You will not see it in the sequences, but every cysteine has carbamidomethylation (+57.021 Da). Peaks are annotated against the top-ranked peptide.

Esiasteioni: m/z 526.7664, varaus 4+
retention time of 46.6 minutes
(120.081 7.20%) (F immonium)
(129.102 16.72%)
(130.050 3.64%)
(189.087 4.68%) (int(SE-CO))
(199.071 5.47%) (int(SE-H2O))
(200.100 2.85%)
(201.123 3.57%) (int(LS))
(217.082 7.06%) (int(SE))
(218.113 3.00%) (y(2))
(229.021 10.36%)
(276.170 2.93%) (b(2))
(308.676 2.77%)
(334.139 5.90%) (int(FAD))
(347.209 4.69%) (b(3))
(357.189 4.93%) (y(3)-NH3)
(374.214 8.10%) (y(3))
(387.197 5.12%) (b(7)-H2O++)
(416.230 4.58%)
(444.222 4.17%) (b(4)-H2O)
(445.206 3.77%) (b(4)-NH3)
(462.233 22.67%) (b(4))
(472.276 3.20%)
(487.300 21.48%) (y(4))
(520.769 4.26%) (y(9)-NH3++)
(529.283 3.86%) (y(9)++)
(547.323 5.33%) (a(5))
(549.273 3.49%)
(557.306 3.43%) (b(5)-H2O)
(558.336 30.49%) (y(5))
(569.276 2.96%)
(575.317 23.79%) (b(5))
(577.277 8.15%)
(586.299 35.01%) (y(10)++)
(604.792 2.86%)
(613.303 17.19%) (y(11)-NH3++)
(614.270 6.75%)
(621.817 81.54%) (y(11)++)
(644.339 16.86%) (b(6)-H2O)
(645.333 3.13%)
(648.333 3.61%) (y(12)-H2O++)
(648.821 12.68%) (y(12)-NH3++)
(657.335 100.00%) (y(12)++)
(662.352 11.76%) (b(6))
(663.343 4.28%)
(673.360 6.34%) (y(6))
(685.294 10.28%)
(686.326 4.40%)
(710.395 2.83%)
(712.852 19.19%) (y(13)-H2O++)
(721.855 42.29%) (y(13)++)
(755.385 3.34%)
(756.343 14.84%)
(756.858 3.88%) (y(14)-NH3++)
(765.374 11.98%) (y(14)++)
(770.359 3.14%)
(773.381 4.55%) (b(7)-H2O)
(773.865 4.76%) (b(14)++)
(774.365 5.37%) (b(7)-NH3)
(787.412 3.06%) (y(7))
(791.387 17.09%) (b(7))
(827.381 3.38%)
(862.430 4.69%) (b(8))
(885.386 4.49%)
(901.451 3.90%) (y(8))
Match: KFADLSEAANRNNDALRQA (prob. 0.99)
Formula: C87H142N30O31
Mass error: -4.4 ppm
Explained intensity: 83%
Backbone bonds with an ion: 16 of 18
Order not fixed by the main ion series: K1-F2, Q18-A19

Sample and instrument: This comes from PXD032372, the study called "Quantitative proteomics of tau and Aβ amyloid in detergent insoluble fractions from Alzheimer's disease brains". Sample: Homo sapiens. The peptides come from proteins digested with Lys-N. MS2 spectra: HCD, acquired on Orbitrap Eclipse.